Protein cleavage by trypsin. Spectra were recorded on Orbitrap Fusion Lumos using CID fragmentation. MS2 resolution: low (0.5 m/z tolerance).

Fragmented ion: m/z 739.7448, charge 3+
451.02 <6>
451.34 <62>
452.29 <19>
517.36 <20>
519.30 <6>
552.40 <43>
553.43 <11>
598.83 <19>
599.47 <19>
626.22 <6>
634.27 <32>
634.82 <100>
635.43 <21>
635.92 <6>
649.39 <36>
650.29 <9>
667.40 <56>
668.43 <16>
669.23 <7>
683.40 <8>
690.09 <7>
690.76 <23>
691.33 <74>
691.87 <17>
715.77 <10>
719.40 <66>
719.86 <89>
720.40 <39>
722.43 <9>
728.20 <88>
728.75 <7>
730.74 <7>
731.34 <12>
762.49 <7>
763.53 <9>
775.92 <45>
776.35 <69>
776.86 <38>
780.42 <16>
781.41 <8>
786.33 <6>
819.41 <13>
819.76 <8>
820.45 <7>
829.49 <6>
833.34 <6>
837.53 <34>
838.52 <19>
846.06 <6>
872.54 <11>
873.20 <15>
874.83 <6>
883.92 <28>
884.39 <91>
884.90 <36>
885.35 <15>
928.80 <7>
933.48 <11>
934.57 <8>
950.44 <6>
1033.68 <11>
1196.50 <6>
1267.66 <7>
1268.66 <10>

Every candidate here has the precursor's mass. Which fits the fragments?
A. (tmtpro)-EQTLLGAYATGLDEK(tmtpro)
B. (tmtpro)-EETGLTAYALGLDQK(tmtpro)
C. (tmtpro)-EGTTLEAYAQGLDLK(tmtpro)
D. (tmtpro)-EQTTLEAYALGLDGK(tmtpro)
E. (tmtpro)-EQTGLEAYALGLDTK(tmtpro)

(tmtpro)-EQTGLEAYALGLDTK(tmtpro), option E. Tally of matched b and y ions: 4 for A, 1 for B, 2 for C, 1 for D and 11 for E.

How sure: confident, 99%
Matched peaks:
- 634.82: b9++
- 884.39: b14++
- 719.86: b11++
- 691.33: b10++
- 776.35: b12++
- 451.34: y1
- 667.40: y3
- 552.40: y2
- 837.53: y5
- 517.36: b7++
- 452.29: y1 isotope
- 598.83: b8++
- 838.52: y5 isotope
- 668.43: y3 isotope
- 780.42: y4
- 819.41: y5-H2O or y13-H2O++
- 1033.68: b7
- 553.43: y2 isotope
- 933.48: y6-NH3
- 763.53: y4-NH3
- 781.41: y4 isotope
- 762.49: y4-H2O
- 1267.66: b9
- 1196.50: b8